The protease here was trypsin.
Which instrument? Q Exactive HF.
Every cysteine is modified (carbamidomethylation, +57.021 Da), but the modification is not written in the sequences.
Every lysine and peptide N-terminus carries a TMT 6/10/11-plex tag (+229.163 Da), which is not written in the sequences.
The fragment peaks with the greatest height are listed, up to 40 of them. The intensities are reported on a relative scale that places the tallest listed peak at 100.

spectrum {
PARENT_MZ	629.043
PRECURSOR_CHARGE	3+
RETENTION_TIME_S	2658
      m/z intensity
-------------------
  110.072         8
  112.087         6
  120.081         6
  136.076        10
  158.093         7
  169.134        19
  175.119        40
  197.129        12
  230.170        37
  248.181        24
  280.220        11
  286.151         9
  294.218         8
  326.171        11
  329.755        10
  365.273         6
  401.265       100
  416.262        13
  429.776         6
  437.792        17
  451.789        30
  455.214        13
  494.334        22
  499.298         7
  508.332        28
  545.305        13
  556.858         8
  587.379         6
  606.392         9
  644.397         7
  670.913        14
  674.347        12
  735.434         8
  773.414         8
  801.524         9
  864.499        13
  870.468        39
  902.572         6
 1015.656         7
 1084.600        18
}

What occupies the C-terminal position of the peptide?
Arginine (R)

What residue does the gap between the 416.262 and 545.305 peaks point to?
The residue matching the gap of 129.043 is glutamate (E), residue mass 129.043.

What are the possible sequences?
{"KVDTLPVEEIQR": "99%"}

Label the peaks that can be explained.
b3++ = 401.265, y1+ = 175.119, y7+ = 870.468, tag ion = 230.170, b4++ = 451.789, b5++ = 508.332, PV-CO internal = 169.134, y9+ = 1084.600, b8++ = 670.913, y4+ = 545.305, PVEE internal = 455.214, y3+ = 416.262, PV internal = 197.129, y5+ = 674.347, PVE internal = 326.171, b7++ = 606.392, b3+ = 801.524, y2-NH3+ = 286.151, b1++ = 294.218, y6+ = 773.414, b9++ = 735.434, b6++ = 556.858, b5+ = 1015.656, y1-NH3+ = 158.093, immonium R-NH3 = 112.087, b4+ = 902.572

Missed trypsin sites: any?
Number missed: 1, directly after K1.

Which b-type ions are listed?
b1, b3, b4, b5, b6, b7, b8 and b9.

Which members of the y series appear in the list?
y1, y3, y4, y5, y6, y7 and y9.